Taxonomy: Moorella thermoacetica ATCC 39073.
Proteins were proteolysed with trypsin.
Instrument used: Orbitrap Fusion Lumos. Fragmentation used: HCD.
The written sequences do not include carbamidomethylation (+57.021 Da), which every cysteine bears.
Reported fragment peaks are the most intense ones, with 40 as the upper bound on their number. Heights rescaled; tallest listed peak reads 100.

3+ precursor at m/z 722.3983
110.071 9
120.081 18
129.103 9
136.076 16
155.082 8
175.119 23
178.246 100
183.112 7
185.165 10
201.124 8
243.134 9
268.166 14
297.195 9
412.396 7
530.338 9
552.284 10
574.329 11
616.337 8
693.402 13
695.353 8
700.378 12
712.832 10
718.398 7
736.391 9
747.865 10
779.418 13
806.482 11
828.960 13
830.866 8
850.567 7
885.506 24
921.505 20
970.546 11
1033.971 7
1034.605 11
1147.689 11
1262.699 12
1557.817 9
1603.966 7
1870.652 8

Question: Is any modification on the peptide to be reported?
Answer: None.

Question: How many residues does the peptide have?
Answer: Its length is 20 residues.

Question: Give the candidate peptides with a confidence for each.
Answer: AGPGILVTGHDLLDLYELLR 90%

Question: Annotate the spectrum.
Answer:
mz,ion
175.119,y(1)
530.338,y(4)
693.402,y(5)
806.482,y(6)
921.505,y(7)
1034.605,y(8)
1147.689,y(9)
574.329,y(9)²⁺
1262.699,y(10)
700.378,y(11)²⁺
1557.817,y(13)
779.418,y(13)²⁺
828.960,y(14)²⁺
885.506,y(15)²⁺
970.546,y(17)²⁺
155.082,int(GP)
183.112,int(VT-H2O)
201.124,int(VT)
243.134,int(EL)
268.166,int(PGI)
110.071,immonium H
136.076,immonium Y

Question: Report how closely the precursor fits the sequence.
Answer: Error -7.4 ppm vs. calculated m/z 722.4037.

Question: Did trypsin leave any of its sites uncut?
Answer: Count: 0.

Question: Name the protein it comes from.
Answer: Hydroxylamine reductase (hcp, Q2RM63), residues 120 to 139 (other genes whose proteins hold it: 1).

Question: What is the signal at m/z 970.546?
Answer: mz=970.546; ion=y(17)²⁺; description=the last 17 residues (GILVTGHDLLDLYELLR), charge 2+